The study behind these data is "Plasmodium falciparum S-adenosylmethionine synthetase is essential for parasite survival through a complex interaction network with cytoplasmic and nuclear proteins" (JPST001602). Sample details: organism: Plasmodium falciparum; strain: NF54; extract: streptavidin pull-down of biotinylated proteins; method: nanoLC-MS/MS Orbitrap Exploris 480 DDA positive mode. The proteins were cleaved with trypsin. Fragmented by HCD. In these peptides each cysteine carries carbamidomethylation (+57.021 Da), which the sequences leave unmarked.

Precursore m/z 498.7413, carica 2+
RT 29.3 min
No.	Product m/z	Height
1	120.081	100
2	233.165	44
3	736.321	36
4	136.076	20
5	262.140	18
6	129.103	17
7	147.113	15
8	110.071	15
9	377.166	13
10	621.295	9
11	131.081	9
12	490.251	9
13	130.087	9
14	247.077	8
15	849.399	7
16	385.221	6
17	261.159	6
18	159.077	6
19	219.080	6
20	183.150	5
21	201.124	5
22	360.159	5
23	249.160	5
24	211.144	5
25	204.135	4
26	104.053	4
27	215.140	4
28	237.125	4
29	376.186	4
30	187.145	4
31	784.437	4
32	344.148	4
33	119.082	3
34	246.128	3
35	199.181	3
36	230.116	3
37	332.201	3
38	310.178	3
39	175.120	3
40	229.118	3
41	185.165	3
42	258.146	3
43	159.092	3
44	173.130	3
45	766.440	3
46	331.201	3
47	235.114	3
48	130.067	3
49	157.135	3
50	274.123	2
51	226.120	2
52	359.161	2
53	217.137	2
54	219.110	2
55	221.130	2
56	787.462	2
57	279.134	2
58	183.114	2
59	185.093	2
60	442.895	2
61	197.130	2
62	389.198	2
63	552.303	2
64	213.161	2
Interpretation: FIDMLDDK - almost certain
Monoisotopic mass: 995.4634 Da; Precursor error: +4.7 ppm; Intensity explained: 65%
Fragment annotation: 120.08: immonium F, 233.17: a2, 736.32: y6, 262.14: y2, 129.10: y1-H2O, 147.11: y1, 377.17: y3, 621.30: y5, 490.25: y4, 130.09: y1-NH3, 247.08: int. DM, 849.40: y7, 261.16: b2, 219.08: int. DM-CO, 201.12: int. ID-CO, 360.16: int. IDM, 104.05: immonium M, 376.19: b3, 229.12: int. ID, 359.16: y3-H2O